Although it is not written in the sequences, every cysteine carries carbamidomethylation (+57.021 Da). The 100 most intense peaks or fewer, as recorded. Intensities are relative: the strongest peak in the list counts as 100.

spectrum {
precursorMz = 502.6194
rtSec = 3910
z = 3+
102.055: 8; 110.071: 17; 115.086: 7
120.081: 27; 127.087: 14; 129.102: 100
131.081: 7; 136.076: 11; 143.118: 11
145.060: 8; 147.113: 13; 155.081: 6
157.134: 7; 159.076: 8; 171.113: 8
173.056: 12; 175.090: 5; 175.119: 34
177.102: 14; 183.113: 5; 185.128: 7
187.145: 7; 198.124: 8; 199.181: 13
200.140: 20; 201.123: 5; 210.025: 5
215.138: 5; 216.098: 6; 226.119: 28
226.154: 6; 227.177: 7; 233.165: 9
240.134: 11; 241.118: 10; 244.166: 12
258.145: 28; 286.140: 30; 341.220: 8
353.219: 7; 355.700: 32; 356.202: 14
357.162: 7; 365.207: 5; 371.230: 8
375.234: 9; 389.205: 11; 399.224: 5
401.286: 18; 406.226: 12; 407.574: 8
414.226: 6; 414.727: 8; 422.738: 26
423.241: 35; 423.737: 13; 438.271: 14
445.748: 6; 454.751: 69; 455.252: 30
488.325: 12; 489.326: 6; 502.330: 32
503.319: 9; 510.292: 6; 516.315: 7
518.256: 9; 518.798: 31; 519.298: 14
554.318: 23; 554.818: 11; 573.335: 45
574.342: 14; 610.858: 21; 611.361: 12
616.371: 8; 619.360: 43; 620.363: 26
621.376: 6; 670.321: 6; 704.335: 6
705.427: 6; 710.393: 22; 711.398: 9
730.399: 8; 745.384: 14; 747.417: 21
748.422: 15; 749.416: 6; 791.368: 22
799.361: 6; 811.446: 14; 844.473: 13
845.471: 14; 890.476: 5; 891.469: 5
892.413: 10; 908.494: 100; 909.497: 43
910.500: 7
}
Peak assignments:
m/z 175.119: y1
m/z 401.286: y3
m/z 516.315: y4
m/z 573.335: y5
m/z 710.393: y6
m/z 355.700: y6++
m/z 811.446: y7
m/z 406.226: y7++
m/z 908.494: y8
m/z 454.751: y8++
m/z 518.798: y9++
m/z 554.318: y10++
m/z 610.858: y11++
m/z 407.574: y11+++
m/z 173.056: b2
m/z 286.140: b3
m/z 399.224: b4
m/z 890.476: y8-H2O
m/z 445.748: y8-H2O++
m/z 510.292: y9-NH3++
m/z 145.060: a2
m/z 258.145: a3
m/z 371.230: a4
m/z 143.118: int GL-CO
m/z 157.134: int LA-CO
m/z 171.113: int GL
m/z 185.128: int LA
m/z 199.181: int LL-CO
m/z 200.140: int AK
m/z 226.154: int KP
m/z 227.177: int LL
m/z 110.071: H immonium
m/z 356.202: y6++ M+1
m/z 455.252: y8++ M+1
m/z 519.298: y9++ M+1
m/z 554.818: y10++ M+1
m/z 574.342: y5 M+1
m/z 611.361: y11++ M+1
m/z 711.398: y6 M+1
m/z 909.497: y8 M+1
m/z 910.500: y8 M+2
ID: N[Deamidated]GLLAKPTHGDIIR (very high, 98%)
Chemical formula: C66H112N20O20 | Mass error: +0.1 ppm | Explained intensity: 50% | Source protein: Ornithine aminotransferase (DPMN_067559, A0A9D3YVH1) | Position in protein: 393-406 | Neutral mass: 1504.836 Da

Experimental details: The sample analysed here came from Dreissena rostriformis bugensis. Conditions of this sample: material: digestive gland. Enzyme used for proteolysis: trypsin. The instrument used was Q Exactive HF-X.